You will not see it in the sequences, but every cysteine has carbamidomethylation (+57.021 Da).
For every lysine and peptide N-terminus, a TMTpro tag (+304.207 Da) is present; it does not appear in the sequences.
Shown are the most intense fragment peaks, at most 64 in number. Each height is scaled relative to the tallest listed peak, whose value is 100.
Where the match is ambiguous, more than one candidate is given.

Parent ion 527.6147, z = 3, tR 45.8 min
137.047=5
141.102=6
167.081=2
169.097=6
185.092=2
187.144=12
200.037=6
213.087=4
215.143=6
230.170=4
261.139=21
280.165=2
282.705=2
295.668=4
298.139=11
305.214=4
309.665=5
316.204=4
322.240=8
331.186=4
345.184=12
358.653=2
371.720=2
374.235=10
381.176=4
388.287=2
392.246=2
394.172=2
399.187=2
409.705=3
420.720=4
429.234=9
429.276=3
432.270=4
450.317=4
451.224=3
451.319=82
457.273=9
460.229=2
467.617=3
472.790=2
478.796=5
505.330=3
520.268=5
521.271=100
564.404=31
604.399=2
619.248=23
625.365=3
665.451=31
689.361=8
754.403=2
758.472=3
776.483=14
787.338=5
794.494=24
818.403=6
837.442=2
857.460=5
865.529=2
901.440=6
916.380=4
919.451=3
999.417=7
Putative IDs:
- S[Phospho]M[Oxidation]PAETIK	0.99
PTMs: phosphorylation on S1 and oxidation on M2; Chemical formula: C53[13C]14H116N11[15N]4O23PS; Monoisotopic mass: 1579.8178 Da; Matched intensity: 64%; Backbone bonds with an ion: 6 of 7; From protein: Protein bicaudal C homolog 1 (BICC1, Q9H694); Protein's organism: Homo sapiens; Observed mass: 1579.822 Da; Residues the ladder does not order: S1-M2
Ions assigned:
int(PA-CO)	141.10
int(PA)	169.10
y2++	282.71
int(PAE)	298.14
intact tag	305.21
int(PAET)	399.19
y1	451.32
y6-H2O++	472.79
b2-H3PO4	521.27
y2	564.40
b2	619.25
y3	665.45
b4-H3PO4	689.36
y4-H2O	776.48
b4	787.34
y4	794.49
b5-H3PO4	818.40
y5	865.53
b5	916.38
b6-H3PO4	919.45
b6-H2O	999.42

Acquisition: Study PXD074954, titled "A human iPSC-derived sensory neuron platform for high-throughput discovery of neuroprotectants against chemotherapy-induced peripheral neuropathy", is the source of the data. The origin of the sample is Homo sapiens. Experimental condition: run type: fraction series; extract: Fe-NTA phosphopeptide enrichment; fraction: 6. The proteins underwent trypsin digestion. The spectra come from Orbitrap Ascend, and fragmentation was by HCD.